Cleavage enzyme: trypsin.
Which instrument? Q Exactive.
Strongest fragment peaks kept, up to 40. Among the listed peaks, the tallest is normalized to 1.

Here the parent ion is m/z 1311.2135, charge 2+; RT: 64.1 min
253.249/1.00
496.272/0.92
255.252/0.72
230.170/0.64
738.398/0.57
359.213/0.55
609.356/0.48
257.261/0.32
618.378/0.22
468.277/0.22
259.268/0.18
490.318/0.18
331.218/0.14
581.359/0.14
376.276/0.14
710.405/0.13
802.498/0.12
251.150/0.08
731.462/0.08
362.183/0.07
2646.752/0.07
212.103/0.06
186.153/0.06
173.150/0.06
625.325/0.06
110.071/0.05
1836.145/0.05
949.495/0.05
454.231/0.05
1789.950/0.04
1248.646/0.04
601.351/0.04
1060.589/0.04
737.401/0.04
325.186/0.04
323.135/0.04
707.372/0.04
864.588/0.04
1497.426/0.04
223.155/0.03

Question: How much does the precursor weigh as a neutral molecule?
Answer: (m/z − 1.00728) × 2 = 2620.412 Da.

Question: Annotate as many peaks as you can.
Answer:
376.276,y1 +K[+229.1629]
490.318,y2 +N
618.378,y3 +Q
731.462,y4 +I
802.498,y5 +A
1060.589,y7 +EE
359.213,b1 +[+229.1629]-E
496.272,b2 +H
609.356,b3 +L
738.398,b4 +E
949.495,b6 +PN
1248.646,b9 +LEG
601.351,y3-NH3
331.218,a1
468.277,a2
581.359,a3
710.405,a4
212.103,int PN
223.155,int HL-CO
251.150,int HL
325.186,int PNL
454.231,int LEPN
110.071,imm(H)
230.170,intact tag

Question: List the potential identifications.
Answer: [+229.1629]-EHLEPNLEGLTVEEAIQNK[+229.1629]
Match confidence: 0.99
Other contenders: none in contention

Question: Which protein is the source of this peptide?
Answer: Seed linoleate 9S-lipoxygenase-3 (LOX1.3, P09918, Pisum sativum), residues 408 to 426; the same sequence is also encoded elsewhere (other genes: 1).

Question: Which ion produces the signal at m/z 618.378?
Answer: What appears at m/z 618.378 is y3, namely the last 3 residues (QNK), charge 1+.

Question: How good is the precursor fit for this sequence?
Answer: The mass error is +0.4 ppm, as the calculated m/z is 1311.2130.